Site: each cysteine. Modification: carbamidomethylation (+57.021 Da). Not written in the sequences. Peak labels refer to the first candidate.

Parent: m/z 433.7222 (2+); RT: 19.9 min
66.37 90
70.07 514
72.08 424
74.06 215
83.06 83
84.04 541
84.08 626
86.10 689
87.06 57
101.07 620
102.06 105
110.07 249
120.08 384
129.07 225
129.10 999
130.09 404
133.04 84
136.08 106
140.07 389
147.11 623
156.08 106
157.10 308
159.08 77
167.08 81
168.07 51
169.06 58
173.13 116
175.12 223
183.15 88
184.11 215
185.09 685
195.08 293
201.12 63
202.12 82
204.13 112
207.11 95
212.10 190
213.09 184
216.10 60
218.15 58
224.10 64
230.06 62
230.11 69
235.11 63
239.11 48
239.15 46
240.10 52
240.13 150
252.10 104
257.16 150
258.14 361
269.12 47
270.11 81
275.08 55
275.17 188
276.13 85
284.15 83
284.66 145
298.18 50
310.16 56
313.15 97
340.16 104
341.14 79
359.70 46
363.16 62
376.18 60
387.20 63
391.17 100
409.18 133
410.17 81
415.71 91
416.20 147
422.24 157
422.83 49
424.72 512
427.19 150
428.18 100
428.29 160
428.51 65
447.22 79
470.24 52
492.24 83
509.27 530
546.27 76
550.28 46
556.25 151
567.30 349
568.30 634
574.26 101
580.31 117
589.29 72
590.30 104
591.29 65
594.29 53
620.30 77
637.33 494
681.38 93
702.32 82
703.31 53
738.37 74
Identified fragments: y1 (147.11), y2 (275.17), y3 (422.24), y4 (509.27), y5 (580.31), y6 (637.33), y7 (738.37), b2 (230.11), y1-H2O (129.10), y1-NH3 (130.09), y2-H2O (257.16), y2-NH3 (258.14), y4-NH3 (492.24), y6-NH3 (620.30), y6-H2O 2+ (310.16), b2-H2O (212.10), b2-NH3 (213.09), b3-H2O (269.12), b3-NH3 (270.11), b4-H2O (340.16), b4-NH3 (341.14), b5-H2O (427.19), b5-NH3 (428.18), b6-H2O (574.26), b7-H2O (702.32), a1 (101.07), a2 (202.12), precursor-H2O 2+ (424.72), GAS internal (216.10), SFQ internal (363.16), T immonium (74.06), Q-NH3 immonium (84.04), K-NH3 immonium (84.08), F immonium (120.08)
Interpretation: QTGASFQK (prob. 0.99)
Modifications: none
Formula: C37H59N11O13
Calculated mass: 865.4294 Da

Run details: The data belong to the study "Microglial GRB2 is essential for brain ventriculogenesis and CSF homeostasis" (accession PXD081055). In terms of species, the sample is from Mus musculus. Conditions of this sample: material: whole brain; genotype: wild type (Grb2 fl/fl control). Cleaved with trypsin. Setup: Q Exactive Plus, HCD.